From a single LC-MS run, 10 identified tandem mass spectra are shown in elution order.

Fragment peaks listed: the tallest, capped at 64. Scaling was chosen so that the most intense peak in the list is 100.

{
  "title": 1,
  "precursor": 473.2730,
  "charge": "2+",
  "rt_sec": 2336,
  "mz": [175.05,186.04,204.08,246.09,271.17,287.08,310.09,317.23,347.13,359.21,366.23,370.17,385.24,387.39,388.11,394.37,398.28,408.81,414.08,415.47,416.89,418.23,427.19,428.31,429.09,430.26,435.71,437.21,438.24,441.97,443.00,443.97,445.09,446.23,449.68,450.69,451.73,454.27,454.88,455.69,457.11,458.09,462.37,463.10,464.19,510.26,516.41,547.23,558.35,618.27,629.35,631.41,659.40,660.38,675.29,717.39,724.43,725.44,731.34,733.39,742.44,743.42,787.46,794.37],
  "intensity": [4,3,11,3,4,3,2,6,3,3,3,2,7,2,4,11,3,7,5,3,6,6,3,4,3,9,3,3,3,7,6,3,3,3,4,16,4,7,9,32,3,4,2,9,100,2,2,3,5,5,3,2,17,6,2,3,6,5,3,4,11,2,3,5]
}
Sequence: TGQTQLIGK
Conf.: secure
Peak identities:
y2+: 204.08
b3+: 287.08
y3+: 317.23
b4-H2O+: 370.17
b4+: 388.11
y7++: 394.37
y4+: 430.26
prec-H2O++: 464.19
y5+: 558.35
b6+: 629.35
y6+: 659.40
y6+ isotope: 660.38
b7-H2O+: 724.43
b7+: 742.44
b7+ isotope: 743.42
y7+: 787.46

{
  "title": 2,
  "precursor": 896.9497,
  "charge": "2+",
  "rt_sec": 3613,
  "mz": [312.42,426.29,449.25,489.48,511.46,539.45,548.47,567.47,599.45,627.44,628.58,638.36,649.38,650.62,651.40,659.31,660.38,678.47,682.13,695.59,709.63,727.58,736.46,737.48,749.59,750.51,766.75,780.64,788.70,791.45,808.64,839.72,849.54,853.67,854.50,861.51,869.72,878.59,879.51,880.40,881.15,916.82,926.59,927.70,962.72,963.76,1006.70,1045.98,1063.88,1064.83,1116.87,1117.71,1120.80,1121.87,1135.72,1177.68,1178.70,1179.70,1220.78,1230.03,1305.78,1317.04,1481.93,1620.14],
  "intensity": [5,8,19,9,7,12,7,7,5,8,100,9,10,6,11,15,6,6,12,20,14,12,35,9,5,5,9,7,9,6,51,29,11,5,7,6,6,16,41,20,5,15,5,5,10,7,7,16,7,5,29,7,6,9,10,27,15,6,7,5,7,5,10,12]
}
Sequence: DSIDNAGGTLISTVHHR
Conf.: secure
Peak identities:
y2+: 312.42
y3+: 449.25
y4+: 548.47
y5+: 649.38
y13++: 682.13
y6+: 736.46
y6+ isotope: 737.48
y16++: 839.72
y7+: 849.54
b10-H2O+: 926.59
y8+: 962.72
y8+ isotope: 963.76
y10+: 1120.80
y11+: 1177.68
y11+ isotope: 1178.70

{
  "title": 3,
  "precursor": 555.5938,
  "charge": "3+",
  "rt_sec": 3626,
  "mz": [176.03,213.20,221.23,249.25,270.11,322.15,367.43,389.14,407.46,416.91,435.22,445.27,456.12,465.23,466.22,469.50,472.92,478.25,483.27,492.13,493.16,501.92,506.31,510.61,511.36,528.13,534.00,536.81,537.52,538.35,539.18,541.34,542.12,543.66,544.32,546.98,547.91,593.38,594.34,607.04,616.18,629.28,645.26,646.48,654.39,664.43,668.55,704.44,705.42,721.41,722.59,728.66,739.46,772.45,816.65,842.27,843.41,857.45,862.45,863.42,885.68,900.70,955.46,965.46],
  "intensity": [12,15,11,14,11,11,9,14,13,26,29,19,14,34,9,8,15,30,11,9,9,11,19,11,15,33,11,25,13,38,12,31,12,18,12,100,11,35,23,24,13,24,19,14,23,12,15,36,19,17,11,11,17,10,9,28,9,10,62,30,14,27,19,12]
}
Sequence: EGHSAYPDSGASAIFR
Conf.: secure
Peak identities:
y2+: 322.15
y3+: 435.22
b9++: 472.92
y4+: 506.31
b11++: 536.81
y5+: 593.38
b6+: 645.26
y6+: 664.43
y7+: 721.41
b8+: 857.45

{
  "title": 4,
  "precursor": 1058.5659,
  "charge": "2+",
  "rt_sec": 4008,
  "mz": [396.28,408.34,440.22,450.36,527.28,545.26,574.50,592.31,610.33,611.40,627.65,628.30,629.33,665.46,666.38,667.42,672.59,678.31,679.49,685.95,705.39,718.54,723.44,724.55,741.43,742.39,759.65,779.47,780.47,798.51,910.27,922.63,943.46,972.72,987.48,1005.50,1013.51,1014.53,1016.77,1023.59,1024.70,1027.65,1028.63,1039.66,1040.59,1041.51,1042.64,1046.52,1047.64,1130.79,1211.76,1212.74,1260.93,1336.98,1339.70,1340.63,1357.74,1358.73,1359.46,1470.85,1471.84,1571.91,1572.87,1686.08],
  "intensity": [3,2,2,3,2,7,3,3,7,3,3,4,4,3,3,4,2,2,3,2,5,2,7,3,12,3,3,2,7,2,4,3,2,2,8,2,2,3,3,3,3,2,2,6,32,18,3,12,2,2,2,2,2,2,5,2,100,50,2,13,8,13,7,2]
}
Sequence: ATTSALTLPTLHESTTSSGLK
Conf.: probable
Peak identities:
b6-H2O+: 527.28
b6+: 545.26
y6+: 592.31
b7-H2O+: 628.30
y13++: 679.49
b8-H2O+: 741.43
b8-H2O+ isotope: 742.39
y8+: 780.47
y19++: 972.72
y10+: 1046.52
y10+ isotope: 1047.64
y13-H2O+: 1339.70
y13+: 1357.74
y13+ isotope: 1358.73
y14+: 1470.85
y14+ isotope: 1471.84
y15+: 1571.91
y15+ isotope: 1572.87

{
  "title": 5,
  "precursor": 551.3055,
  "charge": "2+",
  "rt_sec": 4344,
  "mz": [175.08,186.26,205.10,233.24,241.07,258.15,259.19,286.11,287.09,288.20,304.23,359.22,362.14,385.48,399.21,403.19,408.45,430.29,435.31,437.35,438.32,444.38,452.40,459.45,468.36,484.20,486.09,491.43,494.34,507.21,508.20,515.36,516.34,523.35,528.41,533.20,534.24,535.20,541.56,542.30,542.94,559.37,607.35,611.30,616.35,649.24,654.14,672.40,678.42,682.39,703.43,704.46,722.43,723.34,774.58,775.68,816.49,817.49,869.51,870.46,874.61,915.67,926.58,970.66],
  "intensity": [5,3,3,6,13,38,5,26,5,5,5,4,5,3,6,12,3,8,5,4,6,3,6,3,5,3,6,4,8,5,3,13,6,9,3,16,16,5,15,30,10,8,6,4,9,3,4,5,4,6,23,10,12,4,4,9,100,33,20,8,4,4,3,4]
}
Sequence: WVLSNVVER
Conf.: secure
Peak identities:
y1+: 175.08
a2+: 258.15
b2+ or y2-H2O+: 286.11
y2+: 304.23
b3+: 399.21
y3+: 403.19
b4-H2O+: 468.36
y4-H2O+: 484.20
prec-H2O++: 542.30
y5+: 616.35
b6-NH3+: 682.39
y6+: 703.43
y6+ isotope: 704.46
y7+: 816.49
y7+ isotope: 817.49
y8+: 915.67

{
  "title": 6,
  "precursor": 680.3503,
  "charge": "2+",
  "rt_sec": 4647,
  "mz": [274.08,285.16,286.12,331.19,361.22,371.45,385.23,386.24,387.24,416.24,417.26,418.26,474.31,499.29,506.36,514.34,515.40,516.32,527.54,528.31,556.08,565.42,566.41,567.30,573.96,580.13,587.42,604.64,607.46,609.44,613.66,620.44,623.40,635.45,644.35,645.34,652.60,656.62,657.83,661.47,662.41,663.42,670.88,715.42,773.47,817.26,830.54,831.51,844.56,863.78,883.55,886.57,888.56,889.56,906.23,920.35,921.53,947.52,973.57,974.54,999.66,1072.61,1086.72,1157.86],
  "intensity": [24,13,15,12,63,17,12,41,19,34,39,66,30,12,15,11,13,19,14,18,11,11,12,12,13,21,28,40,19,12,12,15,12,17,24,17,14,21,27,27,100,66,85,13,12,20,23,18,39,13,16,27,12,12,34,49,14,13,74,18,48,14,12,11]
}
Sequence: MAALEEQLLGER
Conf.: secure
Peak identities:
b3+: 274.08
y3+: 361.22
b4+: 387.24
y4+: 474.31
b5+: 516.32
y5+: 587.42
prec-H2O++: 670.88
y6+: 715.42
b7+: 773.47
y7+: 844.56
b8+: 886.57
y8+: 973.57
y8+ isotope: 974.54
b9+: 999.66
y9+: 1086.72

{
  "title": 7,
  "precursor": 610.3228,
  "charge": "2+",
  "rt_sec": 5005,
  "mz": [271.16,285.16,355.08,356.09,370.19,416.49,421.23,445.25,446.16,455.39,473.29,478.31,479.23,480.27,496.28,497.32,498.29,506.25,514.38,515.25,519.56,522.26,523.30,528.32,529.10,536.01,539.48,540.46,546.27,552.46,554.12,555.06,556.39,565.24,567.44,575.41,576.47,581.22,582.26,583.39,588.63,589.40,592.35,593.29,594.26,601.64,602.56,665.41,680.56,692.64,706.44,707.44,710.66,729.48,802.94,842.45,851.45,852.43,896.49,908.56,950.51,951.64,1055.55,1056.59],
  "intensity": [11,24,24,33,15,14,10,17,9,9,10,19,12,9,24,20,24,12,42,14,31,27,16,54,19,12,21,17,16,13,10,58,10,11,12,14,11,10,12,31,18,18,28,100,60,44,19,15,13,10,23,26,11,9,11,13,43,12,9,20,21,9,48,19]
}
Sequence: ELASLLATMDR
Conf.: probable
Peak identities:
y3+: 421.23
b5-H2O+: 496.28
b5+: 514.38
b5+ isotope: 515.25
y4+: 522.26
y5+: 593.29
prec-H2O++: 601.64
y6+: 706.44

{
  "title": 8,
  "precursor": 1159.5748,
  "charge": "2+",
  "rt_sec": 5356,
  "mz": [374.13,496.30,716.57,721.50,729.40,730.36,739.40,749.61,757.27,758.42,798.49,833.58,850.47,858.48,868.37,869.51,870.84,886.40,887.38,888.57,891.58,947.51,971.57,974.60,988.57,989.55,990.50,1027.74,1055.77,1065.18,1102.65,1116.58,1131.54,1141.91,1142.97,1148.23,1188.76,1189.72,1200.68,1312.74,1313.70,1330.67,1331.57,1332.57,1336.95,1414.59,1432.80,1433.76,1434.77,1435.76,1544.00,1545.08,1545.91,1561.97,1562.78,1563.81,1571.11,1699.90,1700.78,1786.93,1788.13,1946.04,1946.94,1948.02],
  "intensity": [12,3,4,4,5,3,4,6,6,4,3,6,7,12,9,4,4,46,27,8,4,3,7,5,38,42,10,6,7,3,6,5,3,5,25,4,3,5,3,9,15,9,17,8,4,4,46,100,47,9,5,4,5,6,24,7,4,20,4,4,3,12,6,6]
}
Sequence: AASTTTSHEPFSLPAAFIDAGAR
Conf.: probable
Peak identities:
y4+: 374.13
a8+: 729.40
b8-H2O+: 739.40
b8+: 757.27
a9+: 858.48
b9-H2O+: 868.37
b9-H2O+ isotope: 869.51
b9+: 886.40
b9+ isotope: 887.38
y9+: 891.58
y10-NH3+: 971.57
y10+: 988.57
a11+: 1102.65
y12+: 1188.76
b13-H2O+: 1312.74
b13+: 1330.67
y14+: 1432.80
y15+: 1561.97

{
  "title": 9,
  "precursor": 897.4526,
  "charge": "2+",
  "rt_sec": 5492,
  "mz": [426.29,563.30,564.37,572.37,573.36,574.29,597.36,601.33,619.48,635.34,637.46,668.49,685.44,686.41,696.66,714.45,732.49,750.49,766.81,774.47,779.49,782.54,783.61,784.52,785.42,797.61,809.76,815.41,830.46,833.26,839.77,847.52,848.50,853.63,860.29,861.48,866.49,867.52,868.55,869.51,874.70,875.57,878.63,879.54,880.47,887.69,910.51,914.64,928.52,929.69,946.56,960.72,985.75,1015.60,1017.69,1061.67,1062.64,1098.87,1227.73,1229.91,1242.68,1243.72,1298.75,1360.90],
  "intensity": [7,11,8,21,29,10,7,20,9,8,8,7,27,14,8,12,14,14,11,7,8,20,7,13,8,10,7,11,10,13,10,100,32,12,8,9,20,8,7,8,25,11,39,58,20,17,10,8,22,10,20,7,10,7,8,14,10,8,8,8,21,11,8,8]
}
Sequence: EAHSAAELAEAIQALGGR
Conf.: probable
Also possible: SMLDGDITIPGFGGVEGK isolated at M+1 - outside chance
Another sequence also explains some of the peaks.
Peak identities, assuming the first:
b12++: 597.36
y6+: 601.33
a7+: 668.49
y14++: 685.44
y7+: 714.45
y16++: 797.61
y17++: 833.26
y9+: 914.64
y10+: 985.75
y12+: 1227.73
y13+: 1298.75

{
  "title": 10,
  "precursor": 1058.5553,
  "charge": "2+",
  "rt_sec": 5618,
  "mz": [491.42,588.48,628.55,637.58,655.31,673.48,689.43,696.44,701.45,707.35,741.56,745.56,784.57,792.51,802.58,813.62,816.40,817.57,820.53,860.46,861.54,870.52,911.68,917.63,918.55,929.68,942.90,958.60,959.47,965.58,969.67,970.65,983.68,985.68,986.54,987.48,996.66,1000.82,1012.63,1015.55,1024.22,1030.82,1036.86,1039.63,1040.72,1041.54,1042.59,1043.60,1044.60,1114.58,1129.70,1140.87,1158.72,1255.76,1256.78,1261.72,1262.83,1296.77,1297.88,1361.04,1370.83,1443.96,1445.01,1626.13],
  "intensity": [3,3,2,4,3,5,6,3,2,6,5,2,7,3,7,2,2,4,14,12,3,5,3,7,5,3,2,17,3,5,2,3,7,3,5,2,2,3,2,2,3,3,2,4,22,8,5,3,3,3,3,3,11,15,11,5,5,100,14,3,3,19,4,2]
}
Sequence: ITSEELFPQLPLEQGTWK
Conf.: probable
Peak identities:
y4+: 491.42
b6+: 673.48
a7+: 792.51
b7-H2O+: 802.58
b7+: 820.53
y7+: 861.54
b8+: 917.63
y8+: 958.60
y8+ isotope: 959.47
b10+: 1158.72
b11+: 1255.76
b11+ isotope: 1256.78
y11+: 1296.77
y11+ isotope: 1297.88
y12+: 1443.96
y12+ isotope: 1445.01

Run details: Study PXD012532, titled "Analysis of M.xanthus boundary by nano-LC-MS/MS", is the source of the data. Sample from Myxococcus xanthus DK 1622. The sample: strain: DK1622; material: colony cells from interaction zone; medium: CTT agar (1.5%); pairing: wild type with wild type (non-boundary); genotype: wild type. Protease for the digest: trypsin. Instrument: LTQ Orbitrap Velos (fragmentation by CID). The fragment scans are low resolution (about ±0.5 m/z).